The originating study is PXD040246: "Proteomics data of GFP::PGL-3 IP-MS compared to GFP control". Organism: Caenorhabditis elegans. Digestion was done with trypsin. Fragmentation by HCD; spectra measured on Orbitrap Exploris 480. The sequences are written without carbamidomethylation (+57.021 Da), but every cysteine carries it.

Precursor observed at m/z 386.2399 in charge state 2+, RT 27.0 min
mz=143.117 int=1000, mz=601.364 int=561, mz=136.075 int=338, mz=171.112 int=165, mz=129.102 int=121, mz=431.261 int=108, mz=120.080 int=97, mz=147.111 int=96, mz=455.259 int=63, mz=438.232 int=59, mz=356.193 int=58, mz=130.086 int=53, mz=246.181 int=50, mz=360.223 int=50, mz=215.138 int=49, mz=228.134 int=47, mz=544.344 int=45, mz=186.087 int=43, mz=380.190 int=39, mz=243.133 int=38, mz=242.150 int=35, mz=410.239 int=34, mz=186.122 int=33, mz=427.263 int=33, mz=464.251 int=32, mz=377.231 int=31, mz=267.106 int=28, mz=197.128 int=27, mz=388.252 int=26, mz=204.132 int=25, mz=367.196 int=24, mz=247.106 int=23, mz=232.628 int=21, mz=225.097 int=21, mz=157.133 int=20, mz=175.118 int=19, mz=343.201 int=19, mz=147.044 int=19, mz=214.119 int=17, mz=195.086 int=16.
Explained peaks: y1 147.111; y2 246.181; y3 360.223; y4 431.261; y5 544.344; y6 601.364; b2 171.112; b3 228.134; y1-H2O 129.102; y1-NH3 130.086; a2 143.117; parent-H2O++ 377.231; int AN 186.087; int NV-CO 186.122; int NV 214.119; int GLA 242.150; int GLAN 356.193
Hits: {"GIGLANVK": "99%"}
Modified residues: none; Elemental formula: C34H62N10O10; Error: +0.3 ppm; Share of listed intensity explained: 70%; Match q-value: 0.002; Protein: G patch domain-containing protein 1 homolog (gpch-1, Q21827); Position in protein: 163-170; Protein's organism: Caenorhabditis elegans; Order not shown by the fragments: G1-I2